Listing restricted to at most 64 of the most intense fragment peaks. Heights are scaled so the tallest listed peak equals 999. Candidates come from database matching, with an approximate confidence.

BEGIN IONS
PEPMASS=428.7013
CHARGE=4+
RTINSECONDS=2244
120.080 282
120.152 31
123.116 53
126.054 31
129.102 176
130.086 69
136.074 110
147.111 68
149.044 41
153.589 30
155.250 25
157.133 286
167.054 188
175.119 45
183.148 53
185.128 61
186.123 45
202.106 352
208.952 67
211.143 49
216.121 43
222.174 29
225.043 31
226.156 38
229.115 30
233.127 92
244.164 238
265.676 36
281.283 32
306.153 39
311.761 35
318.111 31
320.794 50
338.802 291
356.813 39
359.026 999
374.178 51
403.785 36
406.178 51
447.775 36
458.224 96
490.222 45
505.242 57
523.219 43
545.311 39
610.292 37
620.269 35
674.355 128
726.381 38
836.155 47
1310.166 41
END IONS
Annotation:
147.11 y1 +K
406.18 y7++
490.22 y9++ +PA
211.14 b2 +LP
129.10 y1-H2O
130.09 y1-NH3
186.12 y2-H2O
610.29 y6-CH4SO
374.18 y7-CH4SO++
458.22 y9-CH4SO++
183.15 a2
120.08 F immonium
136.07 Y immonium
Best hit: LPPYFDPAHHDAM[+15.9949]GK [90%]
Modified residues: oxidation on M13 | Explained intensity: 23% | Bond coverage: 4 of 14 | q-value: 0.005 | Species: Nitrospira moscoviensis

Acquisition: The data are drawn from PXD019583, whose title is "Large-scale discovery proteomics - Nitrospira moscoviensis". In terms of species, the sample is from Nitrospira moscoviensis. Recorded for this sample: run type: fraction series; strain: M-1; genome: NZ_CP011801.1; material: cells; medium: NOB mineral salts medium with nitrite; setting: membrane bioreactor, steady state; extract: soluble protein fraction, high pH reversed-phase fractionated; fraction: high pH fraction 5. enzyme=trypsin. Instrument for these spectra: Q Exactive.